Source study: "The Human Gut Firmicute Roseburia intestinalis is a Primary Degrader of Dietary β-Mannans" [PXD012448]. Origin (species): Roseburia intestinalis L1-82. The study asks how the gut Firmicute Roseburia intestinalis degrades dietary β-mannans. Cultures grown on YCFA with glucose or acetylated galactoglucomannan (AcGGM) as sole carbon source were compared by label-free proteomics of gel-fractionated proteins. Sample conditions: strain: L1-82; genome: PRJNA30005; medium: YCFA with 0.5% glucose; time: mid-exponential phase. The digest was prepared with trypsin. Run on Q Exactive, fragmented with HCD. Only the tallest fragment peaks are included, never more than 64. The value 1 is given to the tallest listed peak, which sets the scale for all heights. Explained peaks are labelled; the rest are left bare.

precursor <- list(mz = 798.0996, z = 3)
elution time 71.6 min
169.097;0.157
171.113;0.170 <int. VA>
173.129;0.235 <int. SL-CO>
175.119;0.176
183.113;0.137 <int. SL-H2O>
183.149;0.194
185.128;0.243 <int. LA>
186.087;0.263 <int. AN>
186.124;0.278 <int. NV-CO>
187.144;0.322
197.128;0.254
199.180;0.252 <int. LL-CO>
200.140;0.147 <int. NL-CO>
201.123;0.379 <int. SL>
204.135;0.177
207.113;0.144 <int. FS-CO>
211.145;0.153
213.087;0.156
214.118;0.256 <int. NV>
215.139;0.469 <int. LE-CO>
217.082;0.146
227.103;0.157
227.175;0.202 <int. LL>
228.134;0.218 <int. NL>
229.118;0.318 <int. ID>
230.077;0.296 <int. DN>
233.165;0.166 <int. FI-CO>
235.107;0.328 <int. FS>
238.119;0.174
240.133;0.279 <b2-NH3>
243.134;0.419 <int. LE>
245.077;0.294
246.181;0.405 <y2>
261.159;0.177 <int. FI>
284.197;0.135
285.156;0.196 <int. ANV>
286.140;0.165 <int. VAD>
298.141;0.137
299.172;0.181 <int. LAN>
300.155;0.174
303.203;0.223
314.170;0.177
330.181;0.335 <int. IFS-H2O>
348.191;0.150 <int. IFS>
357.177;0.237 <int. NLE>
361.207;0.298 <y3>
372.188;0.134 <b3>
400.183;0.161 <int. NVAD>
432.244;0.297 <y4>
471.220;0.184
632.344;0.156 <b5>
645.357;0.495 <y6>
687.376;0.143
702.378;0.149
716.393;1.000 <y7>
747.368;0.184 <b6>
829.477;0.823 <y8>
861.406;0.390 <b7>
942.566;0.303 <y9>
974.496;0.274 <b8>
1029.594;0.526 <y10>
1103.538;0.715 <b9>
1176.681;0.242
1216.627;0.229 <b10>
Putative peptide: AK(+57.02)DFIDNLEIFSLLANVADVK
How sure: very low
Close rivals: AKD(+57.02)FIDNLEIFSLLANVADVK - very low; (+57.02)-AKDFIDNLEIFSLLANVADVK - very low